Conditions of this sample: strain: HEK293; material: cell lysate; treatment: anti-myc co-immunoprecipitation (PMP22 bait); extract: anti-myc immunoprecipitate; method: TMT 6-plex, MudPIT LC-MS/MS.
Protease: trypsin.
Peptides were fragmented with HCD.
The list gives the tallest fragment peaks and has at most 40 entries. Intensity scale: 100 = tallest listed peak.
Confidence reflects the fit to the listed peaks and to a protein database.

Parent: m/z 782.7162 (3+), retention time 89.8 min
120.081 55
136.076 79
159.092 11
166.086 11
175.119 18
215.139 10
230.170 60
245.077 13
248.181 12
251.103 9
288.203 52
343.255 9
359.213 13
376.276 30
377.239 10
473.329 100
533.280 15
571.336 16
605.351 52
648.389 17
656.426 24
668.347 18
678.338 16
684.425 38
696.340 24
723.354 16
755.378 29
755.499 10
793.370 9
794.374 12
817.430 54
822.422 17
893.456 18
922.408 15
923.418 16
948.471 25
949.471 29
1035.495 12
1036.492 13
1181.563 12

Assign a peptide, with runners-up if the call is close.
[+229.1629]-FLDPDMYSLLEDSTSDLR
ID confidence: firm, 99%
Other contenders: none close

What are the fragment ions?
F immonium 120.081
Y immonium 136.076
y1 175.119
cleaved tag 230.170
y2 288.203
b1 377.239
b3 605.351
y6 678.338
y7 793.370
b5 817.430
y8 922.408
y8 M+1 923.418
b6 948.471
b6 M+1 949.471
y9 1035.495
y9 M+1 1036.492